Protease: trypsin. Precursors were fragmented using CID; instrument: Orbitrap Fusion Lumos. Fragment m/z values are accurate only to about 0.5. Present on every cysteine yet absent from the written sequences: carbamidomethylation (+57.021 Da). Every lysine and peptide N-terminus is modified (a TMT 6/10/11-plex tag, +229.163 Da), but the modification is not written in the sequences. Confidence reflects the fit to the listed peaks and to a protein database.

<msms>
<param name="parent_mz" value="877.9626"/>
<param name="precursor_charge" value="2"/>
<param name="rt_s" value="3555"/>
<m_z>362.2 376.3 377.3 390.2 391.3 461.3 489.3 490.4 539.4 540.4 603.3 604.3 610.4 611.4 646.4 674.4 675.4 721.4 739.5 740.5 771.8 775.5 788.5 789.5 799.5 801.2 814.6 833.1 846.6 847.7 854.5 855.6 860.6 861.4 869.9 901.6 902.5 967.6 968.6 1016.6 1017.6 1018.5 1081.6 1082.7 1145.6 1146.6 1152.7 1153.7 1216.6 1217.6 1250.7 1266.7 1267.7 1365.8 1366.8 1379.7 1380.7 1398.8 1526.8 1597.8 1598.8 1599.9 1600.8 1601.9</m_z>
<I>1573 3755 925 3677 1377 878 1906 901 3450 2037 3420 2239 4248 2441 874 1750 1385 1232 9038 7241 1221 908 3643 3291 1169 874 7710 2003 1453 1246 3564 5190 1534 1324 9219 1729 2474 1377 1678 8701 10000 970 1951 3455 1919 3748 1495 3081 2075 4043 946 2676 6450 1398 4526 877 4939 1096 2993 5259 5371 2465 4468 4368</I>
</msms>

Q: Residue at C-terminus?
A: K, that is, lysine.

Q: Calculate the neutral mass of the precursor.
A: 1753.911 Da, where the mass equals 2 times (m/z − 1.00728).

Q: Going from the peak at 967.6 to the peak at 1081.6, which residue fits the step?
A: The spacing comes out at 114.0. That corresponds to asparagine (N), residue mass 114.0.

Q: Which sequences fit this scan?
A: CVNANIDEAYK - 0.99

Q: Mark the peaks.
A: y4 (739.5); b7 (1016.6); y3 (610.4); y1 (376.3); b1 (390.2); b5 (788.5); y5 (854.5); y2 (539.4); b3 (603.3); y9 (1266.7); b9 (1216.6); y7 (1081.6); b8 (1145.6); b2 (489.3); b4 (674.4); b6 (901.6); a1 (362.2); y8 (1152.7); y10 (1365.8); b1 M+1 (391.3); y6 (967.6); y4-18 (721.4); y1 M+1 (377.3); a2 (461.3); b10 (1379.7); a4 (646.4)

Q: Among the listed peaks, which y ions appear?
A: y1, y2, y3, y4, y5, y6, y7, y8, y9 and y10.

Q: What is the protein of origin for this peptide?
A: Replication factor C subunit 2 (RFC2, P35250), residues 270 to 280.

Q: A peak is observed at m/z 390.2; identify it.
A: mz=390.2; ion=b1; description=the first residue (C), charge 1+